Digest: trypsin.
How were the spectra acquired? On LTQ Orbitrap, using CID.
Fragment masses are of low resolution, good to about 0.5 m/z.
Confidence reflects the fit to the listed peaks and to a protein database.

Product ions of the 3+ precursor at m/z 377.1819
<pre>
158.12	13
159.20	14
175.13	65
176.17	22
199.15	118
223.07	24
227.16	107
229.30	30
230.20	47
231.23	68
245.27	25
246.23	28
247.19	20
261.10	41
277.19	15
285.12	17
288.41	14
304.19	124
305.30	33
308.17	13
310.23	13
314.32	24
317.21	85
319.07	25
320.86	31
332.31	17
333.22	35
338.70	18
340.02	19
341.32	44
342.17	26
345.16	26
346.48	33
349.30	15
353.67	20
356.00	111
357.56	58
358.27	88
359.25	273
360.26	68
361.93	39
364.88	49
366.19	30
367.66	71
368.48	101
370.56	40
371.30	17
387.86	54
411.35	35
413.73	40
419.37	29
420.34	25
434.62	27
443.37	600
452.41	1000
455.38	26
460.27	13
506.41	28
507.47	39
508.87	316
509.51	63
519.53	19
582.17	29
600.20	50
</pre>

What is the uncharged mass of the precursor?
From (m/z − 1.00728) × 3 we get 1128.524 Da.

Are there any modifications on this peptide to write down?
Yes, report oxidation on M4.

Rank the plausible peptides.
IIEM(+15.99)HADER (prob. 0.99)

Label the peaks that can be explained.
y7++ (452.41); y7-H2O++ (443.37); y8++ (508.87); y2 (304.19); a2 (199.15); b6++ or b3 (356.00); b2 (227.16); y1 (175.13)

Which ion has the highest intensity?
Assignment for m/z 452.41: y7++, i.e. the last 7 residues (EMHADER), charge 2+.

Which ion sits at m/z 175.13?
The peak at m/z 175.13 is assigned to y1, which represents the last residue (R), charge 1+.